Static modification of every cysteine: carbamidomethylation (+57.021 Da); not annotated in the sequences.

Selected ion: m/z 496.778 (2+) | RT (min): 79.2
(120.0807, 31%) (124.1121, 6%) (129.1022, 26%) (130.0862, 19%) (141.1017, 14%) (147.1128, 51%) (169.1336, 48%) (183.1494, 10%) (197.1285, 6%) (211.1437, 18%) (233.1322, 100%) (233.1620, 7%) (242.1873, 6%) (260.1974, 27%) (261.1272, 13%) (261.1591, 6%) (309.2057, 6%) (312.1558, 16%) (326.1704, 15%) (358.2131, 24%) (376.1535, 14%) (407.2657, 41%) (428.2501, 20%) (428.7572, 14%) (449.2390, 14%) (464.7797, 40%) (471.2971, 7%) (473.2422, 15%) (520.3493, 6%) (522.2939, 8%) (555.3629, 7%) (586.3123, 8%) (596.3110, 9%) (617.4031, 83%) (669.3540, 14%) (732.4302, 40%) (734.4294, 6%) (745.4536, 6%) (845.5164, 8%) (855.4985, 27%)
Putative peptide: M(+15.99)IDPIFLK (prob. 0.99)
PTMs: oxidation on M1
Formula: C47H77N9O12S
Matched intensity: 76%
Bond coverage: 7 of 7
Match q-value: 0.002
Source protein: Vitellogenin (RvY_01073-1, A0A1D1UL42)
Protein positions: 382-389
Protein's organism: Ramazzottius varieornatus
Precursor neutral mass: 991.541 Da
Specificity: one end was not made by the enzyme
Fragment ions: {"233.13": "a2", "617.40": "y5", "147.11": "y1", "407.27": "y3", "732.43": "y6", "464.78": "prec-CH4SO++", "120.08": "Imm-F", "260.20": "y2", "129.10": "y1-H2O", "358.21": "internal-PIF", "130.09": "y1-NH3", "211.14": "internal-PI", "312.16": "b3-CH4SO", "473.24": "internal-DPIF", "326.17": "internal-IDP", "376.15": "b3", "261.13": "b2", "183.15": "internal-PI-CO", "522.29": "b5-CH4SO", "845.52": "y7", "471.30": "internal-PIFL", "197.13": "b2-CH4SO", "309.21": "y5++", "261.16": "internal-IF", "520.35": "y4", "242.19": "y2-H2O"}

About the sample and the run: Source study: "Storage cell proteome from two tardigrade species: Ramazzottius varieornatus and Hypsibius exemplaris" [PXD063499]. Organisms in this study: Ramazzottius varieornatus and Hypsibius exemplaris. The sample: material: storage cells; treatment: starved 48 h. The proteins had been digested by trypsin. Instrument: Orbitrap Exploris 480 (fragmentation by HCD).